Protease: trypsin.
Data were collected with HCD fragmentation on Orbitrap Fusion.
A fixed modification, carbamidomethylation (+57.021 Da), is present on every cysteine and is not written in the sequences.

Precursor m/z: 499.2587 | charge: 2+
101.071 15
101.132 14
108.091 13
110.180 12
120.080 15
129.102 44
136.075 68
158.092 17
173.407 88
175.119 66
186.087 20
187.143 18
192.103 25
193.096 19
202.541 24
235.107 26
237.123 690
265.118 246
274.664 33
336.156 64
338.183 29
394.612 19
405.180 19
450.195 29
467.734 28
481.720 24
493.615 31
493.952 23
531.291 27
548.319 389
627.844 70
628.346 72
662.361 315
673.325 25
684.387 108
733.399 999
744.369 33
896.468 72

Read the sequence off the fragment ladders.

At charge 2+, a precursor m/z of 499.2587 gives a neutral mass of 996.503 Da.

y-ion series, C-terminus onward, starting at 19.018 (water plus a proton):
y1 175.119: +156.101 = R
y2 338.183: +163.064 = Y
y4 548.319: +210.136 = a gap (could be L/I + P, in either order)
y5 662.361: +114.042 = N
y6 733.399: +71.038 = A
y7 896.468: +163.069 = Y
Last y -> MH+ (whole peptide): 101.04 = T

Start at 1.007 (a proton) and follow the b series from the N-terminus:
b2 265.118: +264.111 = a gap (could be T + Y, in either order)
b3 336.156: +71.038 = A
b4 450.195: +114.039 = N

What the steps support is TYAN{210.136}YR; they leave the rest open.

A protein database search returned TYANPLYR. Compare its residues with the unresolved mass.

210.136 Da is PL, whose residues add up to 210.137.
Calculated mass 996.503 Da; observed 996.503 Da.

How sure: 99%
Fragment matches: 136.075: imm Y; 158.092: y1-NH3; 175.119: y1; 186.087: int AN; 235.107: int YA; 237.123: a2; 265.118: b2; 274.664: y4^2+; 336.156: b3; 338.183: y2; 450.195: b4; 531.291: y4-NH3; 548.319: y4; 662.361: y5; 733.399: y6; 896.468: y7